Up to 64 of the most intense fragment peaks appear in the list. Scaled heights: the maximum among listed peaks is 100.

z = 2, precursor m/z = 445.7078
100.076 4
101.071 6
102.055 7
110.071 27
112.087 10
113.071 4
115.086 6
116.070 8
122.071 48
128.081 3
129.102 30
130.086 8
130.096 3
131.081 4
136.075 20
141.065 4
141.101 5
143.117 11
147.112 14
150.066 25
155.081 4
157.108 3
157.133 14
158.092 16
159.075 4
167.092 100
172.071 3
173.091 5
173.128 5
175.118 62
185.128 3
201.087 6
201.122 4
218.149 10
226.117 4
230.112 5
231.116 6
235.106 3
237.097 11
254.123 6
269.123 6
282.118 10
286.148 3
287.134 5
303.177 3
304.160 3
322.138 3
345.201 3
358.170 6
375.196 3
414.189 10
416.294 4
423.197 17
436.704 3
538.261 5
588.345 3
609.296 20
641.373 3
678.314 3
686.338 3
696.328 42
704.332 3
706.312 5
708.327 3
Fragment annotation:
167.092: a1
175.118: y1
696.328: y6
110.071: imm H
609.296: y5
136.075: imm Y
158.092: y1-NH3
112.087: imm R-NH3
282.118: b2
102.055: imm E
201.087: int AE
358.170: y3-NH3
254.123: a2
173.091: int AE-CO
538.261: y4
287.134: y2-NH3
159.075: int SA
141.065: int SA-H2O
131.081: int SA-CO
322.138: int SAY
304.160: y2
157.108: y1-H2O
235.106: int AY
678.314: y6-H2O
286.148: y2-H2O
375.196: y3
436.704: parent-H2O(2+)
Candidate sequences:
* [Carbamidomethyl]-HSAYAER	0.45
* H[Carbamidomethyl]SAYAER	0.40
Positional isomers that this scan does not fully resolve.

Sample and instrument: Proteins were digested with trypsin. Spectra were acquired by HCD fragmentation; the instrument was Q Exactive HF.